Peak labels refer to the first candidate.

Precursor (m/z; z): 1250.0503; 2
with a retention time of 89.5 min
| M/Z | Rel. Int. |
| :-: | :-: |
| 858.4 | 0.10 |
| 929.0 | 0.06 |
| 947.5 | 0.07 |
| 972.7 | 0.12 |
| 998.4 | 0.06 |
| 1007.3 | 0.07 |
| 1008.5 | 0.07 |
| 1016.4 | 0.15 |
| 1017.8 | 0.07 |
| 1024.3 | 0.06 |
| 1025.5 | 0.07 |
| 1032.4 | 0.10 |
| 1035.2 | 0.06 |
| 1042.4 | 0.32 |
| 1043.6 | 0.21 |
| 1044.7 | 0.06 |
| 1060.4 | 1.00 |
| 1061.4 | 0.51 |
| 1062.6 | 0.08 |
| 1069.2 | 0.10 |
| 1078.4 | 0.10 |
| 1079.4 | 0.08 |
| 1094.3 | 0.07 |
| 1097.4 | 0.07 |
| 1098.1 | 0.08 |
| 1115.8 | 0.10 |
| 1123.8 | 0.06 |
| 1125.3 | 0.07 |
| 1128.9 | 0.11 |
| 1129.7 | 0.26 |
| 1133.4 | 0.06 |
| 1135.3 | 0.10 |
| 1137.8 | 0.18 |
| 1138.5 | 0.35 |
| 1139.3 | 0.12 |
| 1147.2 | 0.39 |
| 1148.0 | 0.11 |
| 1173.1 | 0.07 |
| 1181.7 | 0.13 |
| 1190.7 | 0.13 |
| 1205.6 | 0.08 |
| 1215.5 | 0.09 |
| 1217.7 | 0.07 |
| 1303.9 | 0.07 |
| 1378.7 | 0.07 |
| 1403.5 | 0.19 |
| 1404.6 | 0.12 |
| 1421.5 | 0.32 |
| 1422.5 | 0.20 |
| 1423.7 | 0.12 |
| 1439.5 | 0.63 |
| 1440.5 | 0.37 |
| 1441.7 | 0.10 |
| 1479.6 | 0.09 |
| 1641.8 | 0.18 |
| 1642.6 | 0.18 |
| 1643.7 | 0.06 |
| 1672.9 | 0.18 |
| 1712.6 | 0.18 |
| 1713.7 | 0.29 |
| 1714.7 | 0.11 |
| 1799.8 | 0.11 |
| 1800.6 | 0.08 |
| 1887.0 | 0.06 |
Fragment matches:
858.4  y9
1078.4  y11
1439.5  y14
947.5  b9
1060.4  b10
1421.5  b13
1641.8  b15
1712.6  b16
1799.8  b17
1025.5  b19²⁺
1097.4  b21²⁺
1147.2  b22²⁺
1042.4  b10-H2O
1403.5  b13-H2O
1032.4  a10
1061.4  b10+i
1079.4  y11+i
1422.5  b13+i
1440.5  y14+i
1642.6  b15+i
1800.6  b17+i
What it could be: {"DYASGTNHTLPTYGYASSYSGVST": "firm, 99%"}
Elemental formula: C109H155N27O41; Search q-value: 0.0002; Stretches of unproven order: D1-T9, P11-Y13, G14-Y15, S18-Y19, S20-G21, S23-T24

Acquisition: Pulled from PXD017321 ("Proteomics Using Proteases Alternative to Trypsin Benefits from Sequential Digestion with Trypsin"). The sample was prepared from Schizosaccharomyces pombe OY26. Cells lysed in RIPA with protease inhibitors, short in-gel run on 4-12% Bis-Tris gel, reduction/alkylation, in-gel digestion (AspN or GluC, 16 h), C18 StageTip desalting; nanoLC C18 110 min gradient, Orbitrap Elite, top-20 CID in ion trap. Experimental condition: strain: oy26; material: whole cell lysate; extract: in-gel digest with AspN. Digestion enzyme: Asp-N. Acquisition: CID on LTQ Orbitrap Elite. MS2 resolution: low (0.5 m/z tolerance).